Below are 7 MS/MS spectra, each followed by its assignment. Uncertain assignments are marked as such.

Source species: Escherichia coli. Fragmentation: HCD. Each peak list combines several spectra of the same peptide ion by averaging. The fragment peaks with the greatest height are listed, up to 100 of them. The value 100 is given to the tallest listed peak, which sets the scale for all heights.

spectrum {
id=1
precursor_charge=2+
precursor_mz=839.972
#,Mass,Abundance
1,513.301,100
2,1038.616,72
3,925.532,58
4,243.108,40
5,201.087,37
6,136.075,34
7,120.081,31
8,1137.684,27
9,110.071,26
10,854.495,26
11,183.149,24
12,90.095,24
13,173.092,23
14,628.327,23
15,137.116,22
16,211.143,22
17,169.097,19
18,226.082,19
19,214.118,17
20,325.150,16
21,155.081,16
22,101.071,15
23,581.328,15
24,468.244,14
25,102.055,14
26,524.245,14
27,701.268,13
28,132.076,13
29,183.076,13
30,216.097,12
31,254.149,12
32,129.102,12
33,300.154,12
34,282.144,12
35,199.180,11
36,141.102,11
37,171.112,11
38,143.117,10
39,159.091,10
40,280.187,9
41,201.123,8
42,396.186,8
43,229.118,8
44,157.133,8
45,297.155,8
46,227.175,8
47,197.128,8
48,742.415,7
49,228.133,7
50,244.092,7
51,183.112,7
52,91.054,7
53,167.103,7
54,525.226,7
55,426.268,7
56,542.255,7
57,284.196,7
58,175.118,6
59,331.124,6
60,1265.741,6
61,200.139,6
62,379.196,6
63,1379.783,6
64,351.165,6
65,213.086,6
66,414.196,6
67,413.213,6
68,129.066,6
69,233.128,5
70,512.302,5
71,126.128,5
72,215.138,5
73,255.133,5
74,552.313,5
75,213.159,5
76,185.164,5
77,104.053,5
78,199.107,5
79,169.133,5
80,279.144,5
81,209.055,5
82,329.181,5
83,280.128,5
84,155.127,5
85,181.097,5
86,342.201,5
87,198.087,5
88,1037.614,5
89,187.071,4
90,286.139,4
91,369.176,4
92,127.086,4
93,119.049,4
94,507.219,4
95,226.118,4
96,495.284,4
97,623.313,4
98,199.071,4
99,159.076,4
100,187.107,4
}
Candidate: EAVNQVIALLDSGALR[Label:13C(6)15N(4)]
Match confidence: secure
Chemical formula: C66[13C]6H125N17[15N]4O24
Species: Escherichia coli
Fragment matches: y(4) (426.268) | y(5) (513.301) | y(6) (628.327) | y(8) (854.495) | y(9) (925.532) | y(10) (1038.616) | y(11) (1137.684) | y(12) (1265.741) | y(13) (1379.783) | b(2) (201.087) | b(3) (300.154) | b(4) (414.196) | b(5) (542.255) | b(2)-H2O (183.076) | b(3)-H2O (282.144) | b(4)-H2O (396.186) | b(5)-H2O (524.245) | b(5)-NH3 (525.226) | b(6)-H2O (623.313) | a(1) (102.055) | a(2) (173.092) | internal-SGA-H2O (198.087) | internal-SGA (216.097) | internal-VIA (284.196) | internal-SGAL (329.181) | internal-DSGA (331.124) | internal-LLD (342.201) | internal-AVNQ (413.213) | Q immonium (101.071)

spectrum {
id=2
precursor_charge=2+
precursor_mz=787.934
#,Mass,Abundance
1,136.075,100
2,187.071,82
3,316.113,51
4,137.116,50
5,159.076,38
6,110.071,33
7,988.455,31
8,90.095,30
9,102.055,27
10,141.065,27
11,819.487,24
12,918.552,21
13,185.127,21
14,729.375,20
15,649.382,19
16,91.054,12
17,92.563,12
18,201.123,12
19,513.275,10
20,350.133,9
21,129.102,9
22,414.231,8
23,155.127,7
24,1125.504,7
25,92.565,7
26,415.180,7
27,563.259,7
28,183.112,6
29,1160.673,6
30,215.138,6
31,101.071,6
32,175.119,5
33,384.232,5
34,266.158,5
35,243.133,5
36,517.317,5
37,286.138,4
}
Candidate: GEEVEIVGIK[Label:13C(6)15N(2)]ETQK[Label:13C(6)15N(2)]
Match confidence: secure
Chemical formula: C55[13C]12H115N13[15N]4O25
Fragment matches: y(1) (155.127) | y(3) (384.232) | y(4) (513.275) | y(5) (649.382) | y(7) (819.487) | y(8) (918.552) | y(10) (1160.673) | b(2) (187.071) | b(3) (316.113) | b(4) (415.180) | y(1)-H2O (137.116) | y(2)-NH3 (266.158) | a(2) (159.076) | Q immonium (101.071) | E immonium (102.055)

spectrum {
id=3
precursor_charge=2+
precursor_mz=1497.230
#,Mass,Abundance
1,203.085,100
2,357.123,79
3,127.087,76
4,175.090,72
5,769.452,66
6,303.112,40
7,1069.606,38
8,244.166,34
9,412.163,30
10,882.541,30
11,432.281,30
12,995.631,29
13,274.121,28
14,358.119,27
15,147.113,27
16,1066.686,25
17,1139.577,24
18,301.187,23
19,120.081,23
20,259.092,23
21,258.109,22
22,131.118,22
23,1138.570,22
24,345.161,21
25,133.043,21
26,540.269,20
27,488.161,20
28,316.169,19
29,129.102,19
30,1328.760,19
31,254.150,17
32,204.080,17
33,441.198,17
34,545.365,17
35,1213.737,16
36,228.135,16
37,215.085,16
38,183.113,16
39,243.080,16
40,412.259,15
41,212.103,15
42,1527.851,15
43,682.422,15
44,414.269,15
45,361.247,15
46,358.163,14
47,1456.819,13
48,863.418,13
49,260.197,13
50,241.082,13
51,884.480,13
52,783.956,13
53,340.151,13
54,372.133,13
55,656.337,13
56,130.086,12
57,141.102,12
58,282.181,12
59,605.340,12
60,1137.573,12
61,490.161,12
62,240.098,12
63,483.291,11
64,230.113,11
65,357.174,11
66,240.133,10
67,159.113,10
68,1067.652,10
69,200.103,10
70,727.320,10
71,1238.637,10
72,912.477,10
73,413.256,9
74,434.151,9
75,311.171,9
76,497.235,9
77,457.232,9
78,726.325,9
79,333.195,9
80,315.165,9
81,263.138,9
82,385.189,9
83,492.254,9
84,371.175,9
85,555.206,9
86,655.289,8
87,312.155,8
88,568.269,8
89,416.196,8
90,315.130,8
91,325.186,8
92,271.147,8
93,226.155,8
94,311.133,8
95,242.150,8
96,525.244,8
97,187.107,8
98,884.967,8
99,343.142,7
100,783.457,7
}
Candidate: QTGCAM[Oxidation]LC[Carbamidomethyl]AASVQEAQDFALISHIATLK
Match confidence: secure
Chemical formula: C127H209N35O42S3
Fragment matches: y(1) (147.113) | y(2) (260.197) | y(3) (361.247) | y(4) (432.281) | y(5) (545.365) | y(6) (682.422) | y(7) (769.452) | y(8) (882.541) | y(9) (995.631) | y(11) (1213.737) | y(12) (1328.760) | y(13) (1456.819) | y(14) (1527.851) | b(2) (230.113) | y(1)-H2O (129.102) | y(1)-NH3 (130.086) | y(4)-H2O (414.269) | y(16)-NH3++ (884.480) | b(2)-H2O (212.103) | b(4)-H2O (372.133) | internal-C[Carbamidomethyl]AA (303.112) | internal-AQD (315.130) | internal-SVQ (315.165) | internal-LC[Carbamidomethyl]A (345.161) | internal-VQE (357.174) | internal-LC[Carbamidomethyl]AA (416.196) | F immonium (120.081) | C(cam) immonium (133.043) | y(16)-NH3++ iso1 (884.967)

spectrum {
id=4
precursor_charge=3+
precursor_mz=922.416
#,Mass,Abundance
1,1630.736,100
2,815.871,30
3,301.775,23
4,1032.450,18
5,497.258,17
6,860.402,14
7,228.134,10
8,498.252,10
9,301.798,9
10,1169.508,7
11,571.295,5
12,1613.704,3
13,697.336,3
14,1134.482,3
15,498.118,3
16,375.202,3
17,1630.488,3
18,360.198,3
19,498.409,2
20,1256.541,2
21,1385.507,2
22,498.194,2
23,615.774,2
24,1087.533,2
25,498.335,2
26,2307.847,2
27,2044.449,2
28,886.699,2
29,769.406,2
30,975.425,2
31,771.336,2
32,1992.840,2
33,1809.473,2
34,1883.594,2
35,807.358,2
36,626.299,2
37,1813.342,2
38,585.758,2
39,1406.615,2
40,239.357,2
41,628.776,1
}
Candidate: MLDAGM[Oxidation]NVMRLNFSHGDYAEHGQR
Match confidence: outside chance
Not ruled out: M[Oxidation]LDAGMNVMRLNFSHGDYAEHGQR (outside chance); MLDAGMNVM[Oxidation]RLNFSHGDYAEHGQR (outside chance)
Positional isomers that this scan does not fully resolve.
Species: Escherichia coli
Fragment matches for the first candidate: y(3) (360.198) | y(4) (497.258) | y(5) (626.299) | y(6) (697.336) | y(7) (860.402) | y(8) (975.425) | y(9) (1032.450) | y(10) (1169.508) | y(11) (1256.541) | y(11)++ (628.776) | y(14) (1630.736) | y(14)++ (815.871) | y(14)-NH3 (1613.704) | y(14)-NH3++ (807.358) | internal-LN (228.134) | internal-LNF (375.202)

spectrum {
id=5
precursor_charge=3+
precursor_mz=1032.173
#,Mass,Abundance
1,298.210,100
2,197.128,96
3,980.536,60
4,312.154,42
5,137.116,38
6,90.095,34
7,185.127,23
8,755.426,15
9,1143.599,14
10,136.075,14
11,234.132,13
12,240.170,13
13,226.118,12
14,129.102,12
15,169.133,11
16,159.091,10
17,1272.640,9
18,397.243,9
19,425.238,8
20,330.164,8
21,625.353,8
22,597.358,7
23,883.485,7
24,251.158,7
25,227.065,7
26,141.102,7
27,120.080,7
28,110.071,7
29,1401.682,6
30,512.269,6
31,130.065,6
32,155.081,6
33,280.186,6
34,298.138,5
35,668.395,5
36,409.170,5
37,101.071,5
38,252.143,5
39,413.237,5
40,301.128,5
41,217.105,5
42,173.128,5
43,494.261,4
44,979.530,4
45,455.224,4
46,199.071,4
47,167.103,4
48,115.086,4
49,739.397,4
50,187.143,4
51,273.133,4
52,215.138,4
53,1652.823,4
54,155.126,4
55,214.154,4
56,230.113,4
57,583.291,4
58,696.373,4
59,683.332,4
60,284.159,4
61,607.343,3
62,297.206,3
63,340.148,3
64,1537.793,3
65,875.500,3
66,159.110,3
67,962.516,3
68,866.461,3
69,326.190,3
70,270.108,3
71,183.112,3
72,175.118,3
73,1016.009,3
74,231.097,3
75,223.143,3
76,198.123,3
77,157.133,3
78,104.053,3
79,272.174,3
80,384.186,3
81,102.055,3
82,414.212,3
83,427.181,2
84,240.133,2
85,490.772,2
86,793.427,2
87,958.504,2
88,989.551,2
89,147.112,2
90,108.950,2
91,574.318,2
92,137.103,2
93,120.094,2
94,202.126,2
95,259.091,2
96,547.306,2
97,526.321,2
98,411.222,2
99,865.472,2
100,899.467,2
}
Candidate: LM[Oxidation]DLSINKNWIDK[Carboxymethyl]EEYPQSAAIDLR[Carboxymethyl]
Match confidence: uncertain
Not ruled out: LMDLSINKNW[Oxidation]IDK[Carboxymethyl]EEYPQSAAIDLR[Carboxymethyl] (outside chance)
Positional isomers that this scan does not fully resolve.
Fragment matches for the first candidate: y(4) (574.318) | b(2)-CH4SO (197.128) | b(3)-CH4SO (312.154) | b(4)-CH4SO (425.238) | b(5)-CH4SO (512.269) | b(6)-CH4SO (625.353) | b(7)-CH4SO (739.397) | Q immonium (101.071) | E immonium (102.055) | M immonium (104.053) | Y immonium (136.075) | W immonium (159.091)

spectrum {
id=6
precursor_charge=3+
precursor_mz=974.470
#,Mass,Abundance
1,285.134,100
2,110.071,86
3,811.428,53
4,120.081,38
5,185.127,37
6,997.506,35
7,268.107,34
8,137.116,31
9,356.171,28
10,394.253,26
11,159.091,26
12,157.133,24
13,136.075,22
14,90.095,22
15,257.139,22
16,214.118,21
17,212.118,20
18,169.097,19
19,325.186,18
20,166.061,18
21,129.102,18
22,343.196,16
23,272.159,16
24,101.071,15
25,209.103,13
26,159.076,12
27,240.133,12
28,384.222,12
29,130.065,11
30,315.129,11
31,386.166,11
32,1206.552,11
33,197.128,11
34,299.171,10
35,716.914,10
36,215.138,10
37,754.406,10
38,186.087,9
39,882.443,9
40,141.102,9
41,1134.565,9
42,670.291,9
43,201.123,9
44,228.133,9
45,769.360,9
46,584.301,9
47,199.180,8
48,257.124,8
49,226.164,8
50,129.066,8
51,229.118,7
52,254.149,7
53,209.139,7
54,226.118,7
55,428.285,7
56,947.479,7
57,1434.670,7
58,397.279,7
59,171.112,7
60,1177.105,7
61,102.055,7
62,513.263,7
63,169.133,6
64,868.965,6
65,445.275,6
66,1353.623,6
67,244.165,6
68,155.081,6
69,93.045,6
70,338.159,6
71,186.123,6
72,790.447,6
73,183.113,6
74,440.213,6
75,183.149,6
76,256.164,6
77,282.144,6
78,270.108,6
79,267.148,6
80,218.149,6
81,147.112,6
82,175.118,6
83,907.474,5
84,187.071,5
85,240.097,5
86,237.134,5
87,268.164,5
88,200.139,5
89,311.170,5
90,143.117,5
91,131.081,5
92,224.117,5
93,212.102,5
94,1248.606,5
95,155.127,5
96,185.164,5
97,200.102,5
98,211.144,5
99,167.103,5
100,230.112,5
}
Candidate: FHAGQEVLLTGWGVGEN[Deamidated]HWGGLAEQAR[Deamidated]
Match confidence: outside chance
Not ruled out: FHAGQEVLLTGWGVGENHWGGLAEQ[Deamidated]AR[Deamidated] (outside chance)
Positional isomers that this scan does not fully resolve.
Fragment matches for the first candidate: b(2) (285.134) | b(3) (356.171) | b(6) (670.291) | b(7) (769.360) | b(8) (882.443) | y(1)-NH3 (159.076) | y(2)-NH3 (230.112) | b(3)-H2O (338.159) | a(2) (257.139) | internal-GVG (214.118) | internal-GGL (228.133) | internal-LTG-H2O (254.149) | internal-AGQ (257.124) | internal-LTG (272.159) | internal-GGLA (299.171) | internal-GQE (315.129) | internal-AGQE (386.166) | Q immonium (101.071) | E immonium (102.055) | H immonium (110.071) | F immonium (120.081) | W immonium (159.091)

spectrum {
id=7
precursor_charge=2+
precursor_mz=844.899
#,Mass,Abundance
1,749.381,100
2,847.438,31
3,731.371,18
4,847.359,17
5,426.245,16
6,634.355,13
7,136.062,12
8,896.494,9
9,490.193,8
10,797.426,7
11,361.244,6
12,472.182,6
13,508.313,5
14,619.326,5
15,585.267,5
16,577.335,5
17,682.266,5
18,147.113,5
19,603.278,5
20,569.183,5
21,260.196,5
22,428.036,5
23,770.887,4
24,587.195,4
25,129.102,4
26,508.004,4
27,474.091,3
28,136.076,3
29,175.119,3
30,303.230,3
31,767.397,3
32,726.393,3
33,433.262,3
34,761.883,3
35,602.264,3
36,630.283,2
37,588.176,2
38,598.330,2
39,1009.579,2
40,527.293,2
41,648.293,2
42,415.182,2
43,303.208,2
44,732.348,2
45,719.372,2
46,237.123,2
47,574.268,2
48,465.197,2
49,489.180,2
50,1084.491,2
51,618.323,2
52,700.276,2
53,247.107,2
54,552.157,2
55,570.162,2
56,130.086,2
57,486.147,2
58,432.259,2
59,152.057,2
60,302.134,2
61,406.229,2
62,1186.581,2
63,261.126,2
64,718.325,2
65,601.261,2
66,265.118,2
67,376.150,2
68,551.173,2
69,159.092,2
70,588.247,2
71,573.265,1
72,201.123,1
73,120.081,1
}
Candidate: M[Oxidation]SDNDTIVAQATPPGR
Match confidence: probable
Chemical formula: C68H113N21O27S
Species: Escherichia coli
Fragment matches: y(1) (175.119) | y(4) (426.245) | y(5) (527.293) | y(6) (598.330) | y(7) (726.393) | y(8) (797.426) | y(9) (896.494) | y(10) (1009.579)